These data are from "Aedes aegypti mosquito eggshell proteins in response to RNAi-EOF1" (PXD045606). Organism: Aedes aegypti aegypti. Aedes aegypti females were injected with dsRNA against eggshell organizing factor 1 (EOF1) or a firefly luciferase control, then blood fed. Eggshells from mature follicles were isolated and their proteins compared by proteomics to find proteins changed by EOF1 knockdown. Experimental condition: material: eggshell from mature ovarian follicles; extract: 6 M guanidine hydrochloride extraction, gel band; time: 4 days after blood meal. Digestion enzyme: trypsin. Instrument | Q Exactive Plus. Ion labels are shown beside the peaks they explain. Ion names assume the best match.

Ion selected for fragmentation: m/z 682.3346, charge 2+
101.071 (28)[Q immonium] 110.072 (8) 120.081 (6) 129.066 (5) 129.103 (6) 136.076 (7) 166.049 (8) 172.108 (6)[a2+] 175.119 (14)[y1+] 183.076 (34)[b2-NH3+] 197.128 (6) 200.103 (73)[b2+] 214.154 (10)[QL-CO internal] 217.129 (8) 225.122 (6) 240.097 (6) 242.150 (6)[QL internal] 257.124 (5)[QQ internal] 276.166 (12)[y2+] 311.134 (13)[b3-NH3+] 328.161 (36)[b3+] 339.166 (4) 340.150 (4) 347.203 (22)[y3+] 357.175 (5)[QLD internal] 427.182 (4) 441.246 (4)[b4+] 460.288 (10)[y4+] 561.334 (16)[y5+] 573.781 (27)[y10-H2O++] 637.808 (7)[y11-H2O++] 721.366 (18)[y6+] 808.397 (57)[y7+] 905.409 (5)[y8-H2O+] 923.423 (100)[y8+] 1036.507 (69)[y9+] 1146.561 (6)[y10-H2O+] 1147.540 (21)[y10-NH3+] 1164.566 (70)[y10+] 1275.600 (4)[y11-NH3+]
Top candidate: AQQLDSC(cam)TLATR [confident, 99%]
Modifications: carbamidomethylation on C7
Calculated mass: 1362.6562 Da
Error: -1.1 ppm
Cleavages seen: 10 of 11
Neutral mass: 1362.655 Da